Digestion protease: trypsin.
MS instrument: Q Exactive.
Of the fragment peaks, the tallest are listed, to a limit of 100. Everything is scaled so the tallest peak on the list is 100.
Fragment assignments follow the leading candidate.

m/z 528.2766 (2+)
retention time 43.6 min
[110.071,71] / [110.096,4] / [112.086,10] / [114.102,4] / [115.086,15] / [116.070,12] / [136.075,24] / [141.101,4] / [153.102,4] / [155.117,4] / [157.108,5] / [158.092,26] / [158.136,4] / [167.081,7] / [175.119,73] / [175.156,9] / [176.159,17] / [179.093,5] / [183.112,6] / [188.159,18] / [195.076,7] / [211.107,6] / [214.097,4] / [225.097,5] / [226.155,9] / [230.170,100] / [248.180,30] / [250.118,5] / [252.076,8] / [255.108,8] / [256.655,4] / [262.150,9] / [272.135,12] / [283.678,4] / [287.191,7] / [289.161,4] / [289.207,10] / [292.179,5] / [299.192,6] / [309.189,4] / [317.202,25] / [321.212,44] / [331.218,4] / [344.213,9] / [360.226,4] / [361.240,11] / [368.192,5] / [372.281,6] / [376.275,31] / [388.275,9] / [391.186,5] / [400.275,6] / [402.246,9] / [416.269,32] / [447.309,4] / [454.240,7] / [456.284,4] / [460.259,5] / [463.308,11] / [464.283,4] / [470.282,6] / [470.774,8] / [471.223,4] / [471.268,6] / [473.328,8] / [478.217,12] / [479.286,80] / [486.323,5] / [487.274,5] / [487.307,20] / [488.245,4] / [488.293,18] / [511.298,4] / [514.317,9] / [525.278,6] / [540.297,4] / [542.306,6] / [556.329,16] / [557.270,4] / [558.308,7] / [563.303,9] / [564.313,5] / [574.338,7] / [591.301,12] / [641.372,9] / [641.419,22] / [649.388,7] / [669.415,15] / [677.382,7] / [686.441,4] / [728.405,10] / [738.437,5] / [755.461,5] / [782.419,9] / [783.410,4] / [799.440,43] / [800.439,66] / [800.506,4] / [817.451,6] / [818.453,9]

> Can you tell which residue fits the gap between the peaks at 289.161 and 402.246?
gap=113.085; residue=leucine or isoleucine (L/I); residue mass=113.084

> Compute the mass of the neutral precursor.
1054.539 Da; that is (m/z − 1.00728) times 2.

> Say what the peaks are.
imm. R-NH3 at 112.086; y1-H2O at 157.108; y1-NH3 at 158.092; y1 at 175.119; cleaved tag at 230.170; y2-NH3 at 272.135; y2 at 289.161; a1 at 289.207; b1 at 317.202; a2 at 388.275; y3 at 402.246; b2 at 416.269; y4-H3PO4 at 471.268; p-H3PO4²⁺ at 479.286; b3 at 487.307; y5-H3PO4 at 542.306; b4-H3PO4 at 556.329; y6-H3PO4 at 641.372; b5-H3PO4 at 669.415

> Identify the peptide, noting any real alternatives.
[TMT6plex]-SVAS[Phospho]LNR
Assignment confidence: very high
Competing matches: none found

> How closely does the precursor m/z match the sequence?
The deviation from the calculated m/z of 528.2760 is +1.1 ppm.

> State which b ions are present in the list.
b1, b2 and b3.